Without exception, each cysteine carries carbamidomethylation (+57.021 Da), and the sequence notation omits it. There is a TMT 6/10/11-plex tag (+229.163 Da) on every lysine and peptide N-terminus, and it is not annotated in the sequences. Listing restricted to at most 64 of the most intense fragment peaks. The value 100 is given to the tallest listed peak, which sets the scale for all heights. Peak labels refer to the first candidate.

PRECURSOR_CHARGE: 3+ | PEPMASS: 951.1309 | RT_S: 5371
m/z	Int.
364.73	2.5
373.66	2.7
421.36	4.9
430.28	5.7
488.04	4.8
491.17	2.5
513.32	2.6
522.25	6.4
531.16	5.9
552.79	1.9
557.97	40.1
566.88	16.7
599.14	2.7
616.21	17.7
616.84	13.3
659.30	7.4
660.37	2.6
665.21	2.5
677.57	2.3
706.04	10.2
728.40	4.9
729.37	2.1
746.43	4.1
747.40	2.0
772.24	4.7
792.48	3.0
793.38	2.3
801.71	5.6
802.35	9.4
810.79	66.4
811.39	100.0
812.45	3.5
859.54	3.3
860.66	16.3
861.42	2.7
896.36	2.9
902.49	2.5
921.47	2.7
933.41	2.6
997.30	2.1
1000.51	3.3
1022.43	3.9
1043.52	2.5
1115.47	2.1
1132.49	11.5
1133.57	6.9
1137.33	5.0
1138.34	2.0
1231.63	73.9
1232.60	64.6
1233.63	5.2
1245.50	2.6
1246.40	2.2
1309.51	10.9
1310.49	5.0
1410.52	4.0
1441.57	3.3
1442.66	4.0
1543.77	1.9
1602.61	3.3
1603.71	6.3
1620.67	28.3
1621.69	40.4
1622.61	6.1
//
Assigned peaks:
  491.17 y2
  792.48 y5
  921.47 y6
  1022.43 y7
  1309.51 y10
  1410.52 y11
  706.04 y11²⁺
  1620.67 y13
  810.79 y13²⁺
  860.66 y14²⁺
  531.16 b3
  746.43 b5
  859.54 b6
  1132.49 b9
  566.88 b9²⁺
  1231.63 b10
  616.21 b10²⁺
  1441.57 b12
  1603.71 y13-NH3
  513.32 b3-H2O
  728.40 b5-H2O
  1043.52 b8-H2O
  1115.47 b9-NH3
  802.35 y13-NH3²⁺ or y13-H2O²⁺
  747.40 b5 M+1
  1133.57 b9 M+1
  1232.60 b10 M+1
  1310.49 y10 M+1
Sequence: TEAQSLDSAVPLTN[Deamidated]GDTEDDADK - 90%
Mods: deamidation on N14
Formula: C112[13C]8H193N27[15N]2O50
Monoisotopic mass: 2850.3660 Da
Precursor error: +1.7 ppm
Intensity explained: 56%
Precursor neutral mass: 2850.371 Da
Order taken from the database: T1-A3, Q4-S5, D7-A9, P11-L12, N14-D16, D19-A21, D22-K23

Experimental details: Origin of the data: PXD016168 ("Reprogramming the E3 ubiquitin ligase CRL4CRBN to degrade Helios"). The sample was sourced from Homo sapiens. Experimental condition: run type: fraction series; strain: Jurkat; material: cells; health: T-cell acute lymphoblastic leukemia cell line; time: 4 hours; tmt channels: vehicle (DMSO) x3, ALV1 1 µM, ALV2 1 µM; fraction: 2. The proteins underwent trypsin digestion. Fragment spectra were generated by CID and measured on Orbitrap Fusion Lumos. MS2 resolution: low (0.5 m/z tolerance).